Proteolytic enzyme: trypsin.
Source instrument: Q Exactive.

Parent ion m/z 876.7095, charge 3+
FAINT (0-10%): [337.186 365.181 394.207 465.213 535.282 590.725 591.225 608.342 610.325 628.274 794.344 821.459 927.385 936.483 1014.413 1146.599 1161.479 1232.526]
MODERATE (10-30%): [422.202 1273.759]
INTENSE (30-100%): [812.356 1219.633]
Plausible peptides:
* NNFNC(cam)DFAGTGVVAFSDPSYGTC(cam)K (90%)
Modifications: carbamidomethylation on C5 and carbamidomethylation on C23
Formula: C113H162N30O39S2
Calculated monoisotopic mass: 2627.1057 Da
Error: +0.4 ppm
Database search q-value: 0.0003
Measured neutral mass: 2627.107 Da
Residues whose order the peaks leave open: N1-V13, P18-S19, G21-K24
Ions assigned:
465.213: y4+
628.274: y5+
812.356: y7+
927.385: y8+
1014.413: y9+
1161.479: y10+
1232.526: y11+
794.344: y7-H2O+